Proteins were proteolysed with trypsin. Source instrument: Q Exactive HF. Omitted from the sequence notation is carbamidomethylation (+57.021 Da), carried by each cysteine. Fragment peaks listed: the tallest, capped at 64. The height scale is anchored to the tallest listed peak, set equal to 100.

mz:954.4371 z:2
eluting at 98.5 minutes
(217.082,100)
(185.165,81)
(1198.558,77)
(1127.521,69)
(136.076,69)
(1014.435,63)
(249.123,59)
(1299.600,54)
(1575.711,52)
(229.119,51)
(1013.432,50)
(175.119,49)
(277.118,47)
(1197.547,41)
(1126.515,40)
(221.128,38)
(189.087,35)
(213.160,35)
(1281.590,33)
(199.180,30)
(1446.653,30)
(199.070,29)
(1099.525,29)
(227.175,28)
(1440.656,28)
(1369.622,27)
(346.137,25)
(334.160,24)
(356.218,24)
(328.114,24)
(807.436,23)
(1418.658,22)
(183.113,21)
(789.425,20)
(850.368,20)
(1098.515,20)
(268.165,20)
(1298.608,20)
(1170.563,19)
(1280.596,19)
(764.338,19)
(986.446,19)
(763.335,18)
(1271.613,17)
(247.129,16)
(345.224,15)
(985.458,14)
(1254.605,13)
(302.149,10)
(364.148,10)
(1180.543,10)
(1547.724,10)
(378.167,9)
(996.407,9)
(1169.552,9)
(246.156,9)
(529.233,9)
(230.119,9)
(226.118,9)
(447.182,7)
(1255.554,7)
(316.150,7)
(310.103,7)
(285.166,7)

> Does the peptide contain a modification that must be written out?
No, nothing to report.

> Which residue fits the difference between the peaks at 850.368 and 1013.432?
A difference of 163.064 is observed; it matches tyrosine (Y), residue mass 163.063.

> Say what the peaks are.
  247.13 y2
  334.16 y3
  285.17 b2
  529.23 b4
  763.34 b6
  850.37 b7
  1013.43 b8
  1126.52 b9
  1197.55 b10
  1298.61 b11
  229.12 y2-18
  316.15 y3-18
  764.34 y7-18
  1127.52 y10-18
  1198.56 y11-18
  996.41 b8-17
  1280.60 b11-18
  1098.52 a9
  1169.55 a10
  346.14 int EYA-18
  364.15 int EYA
  378.17 int TFE
  136.08 imm Y
  1014.44 b8 iso1

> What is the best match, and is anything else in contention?
QRDEYASYLATFESEV
Confidence in the match: almost certain, 99%

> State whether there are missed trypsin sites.
The count is 1, after R2.

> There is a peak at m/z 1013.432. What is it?
Identity of m/z 1013.432: b8 - the first 8 residues (QRDEYASY), charge 1+.

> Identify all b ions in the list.
b2, b4, b6, b7, b8, b9, b10 and b11.